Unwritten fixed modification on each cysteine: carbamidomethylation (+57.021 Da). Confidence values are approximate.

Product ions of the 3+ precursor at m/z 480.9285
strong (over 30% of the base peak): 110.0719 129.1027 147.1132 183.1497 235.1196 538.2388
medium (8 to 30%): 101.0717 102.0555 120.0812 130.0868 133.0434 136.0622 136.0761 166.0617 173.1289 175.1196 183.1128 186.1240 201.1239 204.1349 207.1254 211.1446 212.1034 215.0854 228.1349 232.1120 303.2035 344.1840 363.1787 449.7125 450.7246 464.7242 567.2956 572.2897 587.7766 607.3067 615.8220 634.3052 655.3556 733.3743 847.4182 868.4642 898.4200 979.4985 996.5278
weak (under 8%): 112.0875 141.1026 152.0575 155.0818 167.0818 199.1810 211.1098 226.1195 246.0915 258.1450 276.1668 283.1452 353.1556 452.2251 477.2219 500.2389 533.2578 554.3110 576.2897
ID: PLPHQNVTNHVGK (0.99)
Elemental formula: C63H101N21O18
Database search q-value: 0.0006
From protein: Wings apart-like protein homolog (WAPL, Q7Z5K2)
Observed mass: 1439.764 Da
Peak identities: 101.0717 immonium Q, 110.0719 immonium H, 129.1027 y1-H2O, 130.0868 y1-NH3, 147.1132 y1, 183.1497 a2, 186.1240 y2-H2O, 204.1349 y2, 211.1446 b2, 303.2035 y3, 344.1840 b6++, 353.1556 internal TNH, 363.1787 internal PHQ, 452.2251 internal VTNH, 477.2219 internal PHQN, 554.3110 y5, 567.2956 y10++, 576.2897 internal PHQNV, 607.3067 y11-NH3++, 615.8220 y11++, 655.3556 y6, 868.4642 y8, 979.4985 y9-NH3, 996.5278 y9

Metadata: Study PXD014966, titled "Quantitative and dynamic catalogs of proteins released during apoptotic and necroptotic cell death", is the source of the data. The origin of the sample is Homo sapiens. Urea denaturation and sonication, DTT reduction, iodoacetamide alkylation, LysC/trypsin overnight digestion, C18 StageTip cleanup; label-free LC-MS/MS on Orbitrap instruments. Sample conditions: time: 7 h; method: label-free. The proteins had been digested by trypsin. The fragments were produced by HCD.